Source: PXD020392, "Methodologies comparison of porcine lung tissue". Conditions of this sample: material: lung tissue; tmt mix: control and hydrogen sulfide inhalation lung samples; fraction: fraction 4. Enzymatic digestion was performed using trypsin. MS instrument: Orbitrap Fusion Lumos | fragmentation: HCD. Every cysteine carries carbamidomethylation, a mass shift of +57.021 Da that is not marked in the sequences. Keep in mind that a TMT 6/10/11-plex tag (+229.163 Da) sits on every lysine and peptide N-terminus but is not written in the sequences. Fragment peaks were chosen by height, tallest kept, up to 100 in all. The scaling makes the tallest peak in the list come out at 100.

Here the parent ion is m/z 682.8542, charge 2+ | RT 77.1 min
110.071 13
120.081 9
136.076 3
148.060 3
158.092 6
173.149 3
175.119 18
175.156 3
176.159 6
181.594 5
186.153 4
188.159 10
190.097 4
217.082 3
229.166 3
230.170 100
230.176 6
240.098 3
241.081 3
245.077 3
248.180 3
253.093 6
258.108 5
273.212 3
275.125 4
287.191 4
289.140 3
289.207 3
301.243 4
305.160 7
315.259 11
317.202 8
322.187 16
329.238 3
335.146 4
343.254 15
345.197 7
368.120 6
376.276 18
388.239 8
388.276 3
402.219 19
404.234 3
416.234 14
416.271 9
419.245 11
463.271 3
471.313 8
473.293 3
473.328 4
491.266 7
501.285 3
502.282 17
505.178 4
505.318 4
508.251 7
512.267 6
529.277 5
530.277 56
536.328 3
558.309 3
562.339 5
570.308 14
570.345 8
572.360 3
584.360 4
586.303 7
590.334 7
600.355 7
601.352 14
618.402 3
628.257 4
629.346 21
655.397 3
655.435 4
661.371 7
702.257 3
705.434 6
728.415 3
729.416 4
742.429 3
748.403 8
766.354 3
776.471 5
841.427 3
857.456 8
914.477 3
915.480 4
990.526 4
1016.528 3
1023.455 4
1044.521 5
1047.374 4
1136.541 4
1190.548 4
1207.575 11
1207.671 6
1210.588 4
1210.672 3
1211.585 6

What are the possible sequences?
LQEQEGEFR
Certainty: 99%
Close rivals: none

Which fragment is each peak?
y1 at 175.119, y2 at 322.187, y4 at 508.251, b1 at 343.254, b2 at 471.313, b3 at 600.355, b4 at 728.415, b5 at 857.456, b6 at 914.477, y1-NH3 at 158.092, y2-NH3 at 305.160, a1 at 315.259, a3 at 572.360, Imm-F at 120.081, cleaved tag at 230.170

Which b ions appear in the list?
b1, b2, b3, b4, b5 and b6.

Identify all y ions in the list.
y1, y2 and y4.

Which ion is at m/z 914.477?
At m/z 914.477 the ion is b6, which denotes the first 6 residues (LQEQEG), charge 1+.